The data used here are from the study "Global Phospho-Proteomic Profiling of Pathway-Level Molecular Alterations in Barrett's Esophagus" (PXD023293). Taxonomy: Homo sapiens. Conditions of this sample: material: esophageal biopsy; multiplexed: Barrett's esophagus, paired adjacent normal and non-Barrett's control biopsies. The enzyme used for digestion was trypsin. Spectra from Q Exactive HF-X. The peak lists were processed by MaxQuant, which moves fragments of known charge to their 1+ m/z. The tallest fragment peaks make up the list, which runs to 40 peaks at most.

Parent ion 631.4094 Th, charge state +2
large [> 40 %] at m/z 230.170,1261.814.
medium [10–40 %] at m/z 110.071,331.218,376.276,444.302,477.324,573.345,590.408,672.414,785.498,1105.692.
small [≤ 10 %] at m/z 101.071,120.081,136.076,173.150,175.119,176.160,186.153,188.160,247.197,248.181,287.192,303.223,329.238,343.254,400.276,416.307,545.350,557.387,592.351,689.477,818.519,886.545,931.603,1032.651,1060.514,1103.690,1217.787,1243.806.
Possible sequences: {"[TMT6plex]-TLEVLTK[TMT6plex]": "high, 99%"}
Molecular formula: C52[13C]8H106N10[15N]2O16
Monoisotopic mass: 1260.8059 Da
Share of listed intensity explained: 71%
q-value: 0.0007
Measured neutral mass: 1260.804 Da
Assigned peaks: y1 376.276, y2 477.324, y3 590.408, y4 689.477, y5 818.519, y6 931.603, b1 331.218, b2 444.302, b3 573.345, b4 672.414, b5 785.498, b6 886.545, a1 303.223, a2 416.307, a3 545.350, precursor 1261.814, tag ion 230.170